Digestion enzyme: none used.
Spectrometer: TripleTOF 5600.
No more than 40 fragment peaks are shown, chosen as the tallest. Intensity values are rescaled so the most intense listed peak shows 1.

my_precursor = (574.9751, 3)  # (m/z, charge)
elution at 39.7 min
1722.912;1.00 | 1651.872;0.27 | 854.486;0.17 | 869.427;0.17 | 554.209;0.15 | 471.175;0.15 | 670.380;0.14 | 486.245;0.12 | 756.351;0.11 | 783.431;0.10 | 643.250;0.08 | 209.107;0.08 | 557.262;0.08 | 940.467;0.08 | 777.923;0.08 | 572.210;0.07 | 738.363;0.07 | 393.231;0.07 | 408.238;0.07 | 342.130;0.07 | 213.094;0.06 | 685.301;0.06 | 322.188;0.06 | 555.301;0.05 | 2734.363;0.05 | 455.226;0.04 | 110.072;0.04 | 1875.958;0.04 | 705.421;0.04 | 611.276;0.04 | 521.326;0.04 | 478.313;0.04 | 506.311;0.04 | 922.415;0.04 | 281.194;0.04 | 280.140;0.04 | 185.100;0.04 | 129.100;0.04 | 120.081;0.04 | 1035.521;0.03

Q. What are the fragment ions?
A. y4 = 486.25, y6 = 670.38, y7 = 783.43, y8 = 854.49, y14²⁺ = 777.92, y15 = 1651.87, b6 = 643.25, b7 = 756.35, b8 = 869.43, b9 = 940.47, b9-H2O = 922.42, b10-H2O = 1035.52, prec = 1722.91, int(AHA) = 280.14, int(LAH) = 322.19, int(PDE) = 342.13, int(LAHA) = 393.23, int(AHAK) = 408.24, int(PDEE) = 471.18, int(PDEETL) = 685.30, imm(H) = 110.07

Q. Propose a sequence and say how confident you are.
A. APDEETLIALLAHAKM - very strong, 99%

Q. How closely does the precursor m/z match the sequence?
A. The deviation from the calculated m/z of 574.9747 is +0.7 ppm.

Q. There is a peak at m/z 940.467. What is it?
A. Identity of m/z 940.467: b9 - the first 9 residues (APDEETLIA), charge 1+.